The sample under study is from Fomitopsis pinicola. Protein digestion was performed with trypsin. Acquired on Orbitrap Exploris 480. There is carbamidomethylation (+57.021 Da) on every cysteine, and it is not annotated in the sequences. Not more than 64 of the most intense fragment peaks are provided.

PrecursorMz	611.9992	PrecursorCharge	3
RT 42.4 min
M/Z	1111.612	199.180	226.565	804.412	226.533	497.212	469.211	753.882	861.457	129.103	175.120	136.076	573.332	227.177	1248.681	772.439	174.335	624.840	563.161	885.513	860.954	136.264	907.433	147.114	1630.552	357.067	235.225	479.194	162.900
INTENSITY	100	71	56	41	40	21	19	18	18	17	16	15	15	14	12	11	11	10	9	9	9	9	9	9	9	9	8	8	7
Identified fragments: 175.120 -> y1 +R, 573.332 -> y5, 772.439 -> y7 +AQ, 885.513 -> y8 +L, 1111.612 -> y10 +PE, 1248.681 -> y11 +H, 624.840 -> y11(2+), 753.882 -> y14(2+) +GNS, 804.412 -> y15(2+) +T, 860.954 -> y16(2+) +L, 227.177 -> b2 +IL, 199.180 -> a2, 861.457 -> y16(2+) isotope
Interpretation: ILTGNSHPELAQAVVER (confidence 0.99)
Mods: none; Theoretical neutral mass: 1832.9745 Da; Precursor error: +0.7 ppm; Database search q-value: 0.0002; From protein: ribose-phosphate diphosphokinase (FOMPIDRAFT_1138542, S8ETU2); Residues: 9-25; Neutral mass: 1832.976 Da; Order not shown by the fragments: G4-S6, P8-E9, A11-Q12, A13-E16